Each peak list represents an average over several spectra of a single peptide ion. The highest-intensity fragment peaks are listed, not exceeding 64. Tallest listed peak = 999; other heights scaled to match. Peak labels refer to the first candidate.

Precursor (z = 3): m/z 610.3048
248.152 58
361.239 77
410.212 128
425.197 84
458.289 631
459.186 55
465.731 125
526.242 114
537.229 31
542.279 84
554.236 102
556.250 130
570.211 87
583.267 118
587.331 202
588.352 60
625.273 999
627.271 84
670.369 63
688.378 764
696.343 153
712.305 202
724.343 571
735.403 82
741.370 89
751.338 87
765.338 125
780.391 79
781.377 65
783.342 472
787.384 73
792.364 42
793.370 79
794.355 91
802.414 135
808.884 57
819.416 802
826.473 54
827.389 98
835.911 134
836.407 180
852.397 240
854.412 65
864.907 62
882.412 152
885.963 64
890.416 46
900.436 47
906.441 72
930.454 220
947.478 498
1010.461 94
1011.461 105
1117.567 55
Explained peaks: 248.152 y2 +TK | 361.239 y3 +L | 458.289 y4 +P | 587.331 y5 +E | 688.378 y6 +T | 819.416 y7 +M | 410.212 y7++ | 947.478 y8 +Q | 1117.567 y10 +AV | 787.384 y14++ | 835.911 y15++ +P | 583.267 b6 | 712.305 b7 +E | 783.342 b8 +A | 882.412 b9 +V | 1010.461 b10 +Q | 670.369 y6-H2O | 930.454 y8-NH3 | 465.731 y8-NH3++ | 827.389 y15-NH3++ | 765.338 b8-H2O | 854.412 a9 | 425.197 internal-PPTE | 459.186 internal-MTEP | 554.236 internal-PPTEE | 625.273 internal-PPTEEA | 836.407 y15++ iso1 | 1011.461 b10 iso1
Assignment: ASPPTEEAVQMTEPLTK (near certain)
Chemical formula: C78H129N19O29S | Monoisotopic mass: 1827.8924 Da

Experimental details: The analysed material came from Zea mays. Tandem mass spectra were obtained by CID.